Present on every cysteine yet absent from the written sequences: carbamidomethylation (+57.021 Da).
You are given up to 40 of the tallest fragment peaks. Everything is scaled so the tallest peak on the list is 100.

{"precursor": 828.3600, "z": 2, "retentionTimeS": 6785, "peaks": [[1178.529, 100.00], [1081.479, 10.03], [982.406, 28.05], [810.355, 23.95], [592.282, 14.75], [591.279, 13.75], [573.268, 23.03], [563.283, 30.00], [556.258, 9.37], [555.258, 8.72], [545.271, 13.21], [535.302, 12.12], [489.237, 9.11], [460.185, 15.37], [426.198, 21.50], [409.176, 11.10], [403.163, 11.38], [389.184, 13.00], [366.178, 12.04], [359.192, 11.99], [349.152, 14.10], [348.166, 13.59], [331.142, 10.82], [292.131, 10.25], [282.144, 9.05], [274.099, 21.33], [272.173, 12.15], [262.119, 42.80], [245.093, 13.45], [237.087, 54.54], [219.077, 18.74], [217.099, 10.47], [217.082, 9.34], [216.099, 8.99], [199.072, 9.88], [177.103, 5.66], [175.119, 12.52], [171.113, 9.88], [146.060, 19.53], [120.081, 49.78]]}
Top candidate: FNSQ(+0.98)PVGDCDFNVR
Chance of being right: 98%
PTMs: deamidation on Q4 | Elemental formula: C70H102N20O25S | Error: +0.5 ppm | Protein: mRNA-capping enzyme (RNGTT, O60942) | Stretches of unproven order: F1-N2, G7-D8, C9-D10, F11-V13
Assigned peaks:
mz,ion
120.081,imm. F
175.119,y1
199.072,int SQ(+0.98)-H2O
217.082,int SQ(+0.98)
245.093,b2-NH3
262.119,b2
331.142,b3-H2O
349.152,b3
460.185,b4-H2O
535.302,y4
810.355,y6
982.406,y8
1081.479,y9
1178.529,y10

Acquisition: Taxonomy: Homo sapiens. Experimental condition: strain: HEK293T; material: cells; method: Q Exactive, data-dependent MS/MS. The protease here was trypsin. Peptides were fragmented with HCD.